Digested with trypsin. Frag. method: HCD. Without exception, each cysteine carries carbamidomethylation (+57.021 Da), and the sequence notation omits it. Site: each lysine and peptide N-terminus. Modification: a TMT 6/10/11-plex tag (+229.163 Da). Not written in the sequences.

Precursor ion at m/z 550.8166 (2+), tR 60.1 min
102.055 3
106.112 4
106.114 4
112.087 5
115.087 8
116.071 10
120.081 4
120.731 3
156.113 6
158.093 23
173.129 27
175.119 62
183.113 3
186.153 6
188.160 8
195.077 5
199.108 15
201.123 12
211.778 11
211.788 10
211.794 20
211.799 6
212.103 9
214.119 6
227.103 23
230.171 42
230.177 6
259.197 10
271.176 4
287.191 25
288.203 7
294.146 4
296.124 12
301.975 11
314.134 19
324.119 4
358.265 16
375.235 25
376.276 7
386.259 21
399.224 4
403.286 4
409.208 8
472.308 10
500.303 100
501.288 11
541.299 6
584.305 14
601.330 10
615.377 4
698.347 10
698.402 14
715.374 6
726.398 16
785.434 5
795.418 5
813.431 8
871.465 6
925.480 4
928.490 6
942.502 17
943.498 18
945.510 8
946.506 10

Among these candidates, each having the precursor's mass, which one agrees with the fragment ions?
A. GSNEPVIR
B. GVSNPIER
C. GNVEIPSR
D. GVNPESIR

D. Totals of matched b and y ions: 4 for A, 4 for B, 4 for C and 10 for D.

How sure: firm, 99%
Labelled peaks: 102.055 = imm. E; 112.087 = imm. R-NH3; 158.093 = y1-NH3; 173.129 = int. SI-CO; 175.119 = y1; 183.113 = int. SI-H2O; 199.108 = int. PE-CO; 201.123 = int. SI; 212.103 = int. NP; 214.119 = int. VN; 227.103 = int. PE; 230.171 = cleaved tag; 259.197 = a1; 271.176 = y2-NH3; 287.191 = b1; 288.203 = y2; 296.124 = int. PES-H2O; 314.134 = int. PES; 358.265 = a2; 375.235 = y3; 386.259 = b2; 472.308 = a3; 500.303 = b3; 584.305 = y5-NH3; 601.330 = y5; 698.347 = y6-NH3; 698.402 = a5; 715.374 = y6; 726.398 = b5; 785.434 = a6; 795.418 = b6-H2O; 813.431 = b6